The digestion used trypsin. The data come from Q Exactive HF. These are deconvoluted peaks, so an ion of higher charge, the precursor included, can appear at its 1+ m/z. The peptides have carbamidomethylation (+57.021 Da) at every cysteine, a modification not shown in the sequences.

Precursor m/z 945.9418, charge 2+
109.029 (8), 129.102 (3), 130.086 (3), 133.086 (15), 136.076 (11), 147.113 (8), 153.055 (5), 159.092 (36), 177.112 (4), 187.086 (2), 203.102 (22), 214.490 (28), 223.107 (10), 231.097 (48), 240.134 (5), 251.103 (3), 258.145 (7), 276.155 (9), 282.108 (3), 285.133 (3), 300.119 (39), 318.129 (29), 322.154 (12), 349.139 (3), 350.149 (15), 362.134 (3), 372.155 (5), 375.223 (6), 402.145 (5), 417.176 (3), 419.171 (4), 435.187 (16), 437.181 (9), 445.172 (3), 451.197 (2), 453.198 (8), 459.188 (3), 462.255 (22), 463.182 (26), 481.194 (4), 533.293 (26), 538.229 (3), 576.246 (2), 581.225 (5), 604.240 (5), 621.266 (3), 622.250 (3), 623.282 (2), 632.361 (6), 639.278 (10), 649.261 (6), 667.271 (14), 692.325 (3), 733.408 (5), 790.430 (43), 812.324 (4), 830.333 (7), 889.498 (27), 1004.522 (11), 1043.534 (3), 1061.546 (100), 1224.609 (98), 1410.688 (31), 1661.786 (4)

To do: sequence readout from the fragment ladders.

The precursor, m/z 945.9418 with charge state 2+, has neutral mass 1889.869 Da.

y ions, from the C-terminus, starting at water plus a proton (19.018):
y1 147.113: +128.095 = K
y2 276.155: +129.042 = E
y3 375.223: +99.068 = V
y4 462.255: +87.032 = S
y5 533.293: +71.038 = A
y6 632.361: +99.068 = V
y7 733.408: +101.047 = T
y8 790.430: +57.022 = G
y9 889.498: +99.068 = V
y10 1004.522: +115.024 = D
y11 1061.546: +57.024 = G
y12 1224.609: +163.063 = Y
y13 1410.688: +186.079 = W
Difference between MH+ and the last y ion: 480.19 = a gap (residues unknown)

b ladder as read from the N-terminus, with a proton (1.007) as the base:
b2 231.097: +230.090 = possibly E + T, or M + V
b3 318.129: +87.032 = S
b4 481.194: +163.065 = Y
b5 667.271: +186.077 = W
b6 830.333: +163.062 = Y

That gives {230.090}SYWYGDVGTVASVEK; these steps do not settle the rest.

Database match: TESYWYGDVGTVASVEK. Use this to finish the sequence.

TE accounts for the 230.090 gap (calc. 230.090).
The whole peptide comes to 1889.868 Da, against 1889.869 measured.

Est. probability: 0.99
Ion assignments: 129.102 is y1-H2O, 130.086 is y1-NH3, 136.076 is immonium Y, 147.113 is y1, 159.092 is immonium W, 203.102 is a2, 223.107 is int(SY-CO), 231.097 is b2, 251.103 is int(SY), 258.145 is y2-H2O, 276.155 is y2, 300.119 is b3-H2O, 318.129 is b3, 322.154 is int(YW-CO), 350.149 is int(YW), 375.223 is y3, 419.171 is int(SYW-H2O), 435.187 is int(YGDV), 437.181 is int(SYW), 453.198 is a4, 462.255 is y4, 463.182 is b4-H2O, 481.194 is b4, 533.293 is y5, 632.361 is y6, 639.278 is a5, 649.261 is b5-H2O, 667.271 is b5, 733.408 is y7, 790.430 is y8, 812.324 is b6-H2O, 830.333 is b6, 889.498 is y9, 1004.522 is y10, 1043.534 is y11-H2O, 1061.546 is y11, 1224.609 is y12, 1410.688 is y13